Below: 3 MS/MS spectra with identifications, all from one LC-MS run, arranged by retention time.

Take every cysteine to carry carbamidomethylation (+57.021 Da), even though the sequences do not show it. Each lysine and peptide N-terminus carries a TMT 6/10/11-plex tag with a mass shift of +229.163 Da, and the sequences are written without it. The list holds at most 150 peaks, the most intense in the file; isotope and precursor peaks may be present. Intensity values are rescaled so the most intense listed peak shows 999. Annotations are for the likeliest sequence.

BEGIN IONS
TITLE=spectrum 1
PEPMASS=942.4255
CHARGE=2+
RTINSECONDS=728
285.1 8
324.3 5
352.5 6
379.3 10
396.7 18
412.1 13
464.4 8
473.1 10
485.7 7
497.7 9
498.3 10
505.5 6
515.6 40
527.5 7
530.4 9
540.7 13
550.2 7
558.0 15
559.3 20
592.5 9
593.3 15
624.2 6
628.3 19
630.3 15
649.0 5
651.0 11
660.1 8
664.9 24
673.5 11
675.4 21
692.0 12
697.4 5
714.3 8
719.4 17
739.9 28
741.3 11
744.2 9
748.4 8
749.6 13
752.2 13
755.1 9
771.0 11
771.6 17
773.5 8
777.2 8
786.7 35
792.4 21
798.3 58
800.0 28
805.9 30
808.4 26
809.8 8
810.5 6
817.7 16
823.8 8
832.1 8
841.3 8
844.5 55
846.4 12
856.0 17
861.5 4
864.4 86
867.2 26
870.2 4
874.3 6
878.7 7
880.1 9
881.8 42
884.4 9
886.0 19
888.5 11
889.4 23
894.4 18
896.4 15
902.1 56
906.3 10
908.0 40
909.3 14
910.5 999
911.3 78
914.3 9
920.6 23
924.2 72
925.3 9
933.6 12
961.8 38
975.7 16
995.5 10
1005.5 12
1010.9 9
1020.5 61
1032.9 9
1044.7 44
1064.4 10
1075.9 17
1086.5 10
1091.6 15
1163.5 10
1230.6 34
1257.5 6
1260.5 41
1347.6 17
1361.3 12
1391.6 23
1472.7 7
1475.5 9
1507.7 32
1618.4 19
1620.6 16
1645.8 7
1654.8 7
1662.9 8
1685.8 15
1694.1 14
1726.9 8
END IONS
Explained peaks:
y9+: 864.4
y13+: 1260.5
y15+ +CS: 1507.7
b5+: 808.4
b7+ +PD: 1020.5
y7-NH3+: 675.4
Candidate peptides:
- M(ox)CSPSPDATSGTGSQR - very likely
PTMs: oxidation on M1 | Elemental formula: C70[13C]4H123N22[15N]O30S2 | Precursor error: +0.7 ppm | Explained intensity: 9% | From protein: Centrosomal protein of 78 kDa (CEP78, Q5JTW2)

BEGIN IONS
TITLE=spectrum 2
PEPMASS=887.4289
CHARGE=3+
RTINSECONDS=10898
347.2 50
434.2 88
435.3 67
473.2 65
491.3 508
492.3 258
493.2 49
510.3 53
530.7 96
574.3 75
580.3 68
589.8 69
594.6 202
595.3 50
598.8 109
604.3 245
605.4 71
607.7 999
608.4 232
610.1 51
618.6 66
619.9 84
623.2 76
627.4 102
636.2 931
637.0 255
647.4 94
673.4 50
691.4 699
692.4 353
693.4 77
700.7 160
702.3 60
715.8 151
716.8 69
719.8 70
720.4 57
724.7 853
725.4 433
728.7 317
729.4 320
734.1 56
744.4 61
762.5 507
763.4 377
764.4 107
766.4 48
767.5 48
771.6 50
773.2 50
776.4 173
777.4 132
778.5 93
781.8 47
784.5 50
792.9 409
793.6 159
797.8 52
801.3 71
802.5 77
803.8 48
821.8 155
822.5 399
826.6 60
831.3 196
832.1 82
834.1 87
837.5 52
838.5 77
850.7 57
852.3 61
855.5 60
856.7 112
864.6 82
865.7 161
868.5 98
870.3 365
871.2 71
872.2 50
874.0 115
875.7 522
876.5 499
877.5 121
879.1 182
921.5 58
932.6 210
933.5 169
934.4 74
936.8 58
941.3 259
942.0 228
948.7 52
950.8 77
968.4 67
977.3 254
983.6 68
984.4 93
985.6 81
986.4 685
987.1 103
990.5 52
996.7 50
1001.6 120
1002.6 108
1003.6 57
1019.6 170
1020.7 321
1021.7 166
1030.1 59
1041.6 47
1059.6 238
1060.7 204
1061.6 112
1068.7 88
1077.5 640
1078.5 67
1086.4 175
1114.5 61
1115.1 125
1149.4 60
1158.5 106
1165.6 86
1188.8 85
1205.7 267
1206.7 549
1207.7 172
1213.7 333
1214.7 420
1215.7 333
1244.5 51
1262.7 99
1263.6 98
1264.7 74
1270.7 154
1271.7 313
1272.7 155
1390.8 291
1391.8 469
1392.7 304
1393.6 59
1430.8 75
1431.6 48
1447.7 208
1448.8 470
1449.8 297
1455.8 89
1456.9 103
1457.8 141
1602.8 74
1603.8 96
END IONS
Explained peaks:
y3+ +DGR: 347.2
y4+ +S: 434.2
y5+ +G: 491.3
y6+ +L: 604.3
y7+ +S: 691.4
y8+ +A: 762.5
y9+ +I: 875.7
y11+ +PS: 1059.6
y11++: 530.7
y13+ +PG: 1213.7
y13++: 607.7
y14+ +G: 1270.7
y14++: 636.2
y16+ +GQ: 1455.8
y16++: 728.7
y17++ +W: 821.8
b3+ +WCA: 647.4
b4+ +E: 776.4
b6+ +VG: 932.6
b7+ +S: 1019.6
b8+ +W: 1205.7
b9+ +G: 1262.7
b10+ +Q: 1390.8
b11+ +G: 1447.7
y11-H2O+: 1041.6
b7-H2O+: 1001.6
b11-NH3+: 1430.8
y6+ isotope: 605.4
y7+ isotope: 692.4
b9+ isotope: 1263.6
b11-NH3+ isotope: 1431.6
Candidate peptides:
- WCAEVGSWGQGPGPSIASLGSDGR - near certain
PTMs: only the fixed ones | Elemental formula: C112[13C]4H175N32[15N]O37S | Precursor error: -0.1 ppm | Explained intensity: 31% | From protein: Integrator complex assembly factor WDR73 (WDR73, Q6P4I2)

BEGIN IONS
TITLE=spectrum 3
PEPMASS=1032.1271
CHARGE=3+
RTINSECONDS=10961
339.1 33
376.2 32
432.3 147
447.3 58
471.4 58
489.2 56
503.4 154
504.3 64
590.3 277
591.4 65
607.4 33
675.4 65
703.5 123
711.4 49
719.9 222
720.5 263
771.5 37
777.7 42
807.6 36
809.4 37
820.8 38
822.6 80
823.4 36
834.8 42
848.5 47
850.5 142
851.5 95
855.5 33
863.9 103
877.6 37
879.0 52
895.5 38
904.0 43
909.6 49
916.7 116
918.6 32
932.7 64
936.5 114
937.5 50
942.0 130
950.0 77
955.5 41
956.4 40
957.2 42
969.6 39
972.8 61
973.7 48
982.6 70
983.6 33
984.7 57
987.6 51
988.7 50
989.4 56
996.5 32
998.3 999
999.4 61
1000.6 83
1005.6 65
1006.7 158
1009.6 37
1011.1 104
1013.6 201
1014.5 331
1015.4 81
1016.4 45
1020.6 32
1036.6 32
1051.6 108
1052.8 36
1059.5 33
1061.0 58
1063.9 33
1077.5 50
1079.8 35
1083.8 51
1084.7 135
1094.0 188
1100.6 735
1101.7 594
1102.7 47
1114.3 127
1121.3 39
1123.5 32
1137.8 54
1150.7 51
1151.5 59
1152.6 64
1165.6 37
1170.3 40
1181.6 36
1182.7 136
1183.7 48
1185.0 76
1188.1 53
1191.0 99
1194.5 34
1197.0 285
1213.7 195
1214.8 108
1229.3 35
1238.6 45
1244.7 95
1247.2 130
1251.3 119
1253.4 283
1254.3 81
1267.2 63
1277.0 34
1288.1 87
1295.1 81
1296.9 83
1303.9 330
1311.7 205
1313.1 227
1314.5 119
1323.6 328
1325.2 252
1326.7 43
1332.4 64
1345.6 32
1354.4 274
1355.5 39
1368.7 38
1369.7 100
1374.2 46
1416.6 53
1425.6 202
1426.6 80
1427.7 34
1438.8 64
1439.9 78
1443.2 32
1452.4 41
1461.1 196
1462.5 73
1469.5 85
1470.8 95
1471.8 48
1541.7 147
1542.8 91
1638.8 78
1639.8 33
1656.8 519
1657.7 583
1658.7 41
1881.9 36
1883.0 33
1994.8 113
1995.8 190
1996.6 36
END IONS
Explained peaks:
y3+ +WAR: 432.3
y4+ +A: 503.4
y5+ +S: 590.3
y6+ +I: 703.5
y7+ +M(ox): 850.5
y8+ +Y: 1013.6
y9+ +S: 1100.6
y10+ +I: 1213.7
y12+ +PQ: 1438.8
y12++: 719.9
y16++: 957.2
b4+: 675.4
b5+ +F: 822.6
b6+ +N: 936.5
b7+ +D: 1051.6
b8+ +M: 1182.7
b9+ +E: 1311.7
b11+ +DD: 1541.7
b12+ +D: 1656.8
b13++ +P: 877.6
b14+ +Q: 1881.9
b15+ +I: 1994.8
b15++: 998.3
b19++: 1253.4
b20++ +S: 1296.9
b22++ +AW: 1425.6
b23++ +A: 1461.1
y8-NH3+: 996.5
b6-H2O+: 918.6
b8-NH3+: 1165.6
b17-H2O++: 1114.3
y4+ isotope: 504.3
y5+ isotope: 591.4
b5+ isotope: 823.4
y7+ isotope: 851.5
b6+ isotope: 937.5
y9+ isotope: 1101.7
b8+ isotope: 1183.7
y10+ isotope: 1214.8
b11+ isotope: 1542.8
b12+ isotope: 1657.7
b14+ isotope: 1883.0
Candidate peptides:
- TQTDFNDMEDDDPQISYM(ox)ISAWAR - near certain
PTMs: oxidation on M18 | Elemental formula: C129[13C]4H197N32[15N]O48S2 | Precursor error: +1.9 ppm | Explained intensity: 48% | From protein: Importin-5 (IPO5, O00410)

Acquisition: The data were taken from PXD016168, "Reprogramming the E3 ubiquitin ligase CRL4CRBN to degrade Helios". The sample was sourced from Homo sapiens. Sample details: run type: fraction series; strain: Jurkat; material: cells; health: T-cell acute lymphoblastic leukemia cell line; time: 4 hours; tmt channels: vehicle (DMSO) x3, ALV1 1 µM, ALV2 1 µM; fraction: 19. The protein sample was treated with trypsin for digestion. The peptide ions were fragmented by CID; the mass spectrometer was Orbitrap Fusion Lumos. The fragment scans are low resolution (about ±0.5 m/z).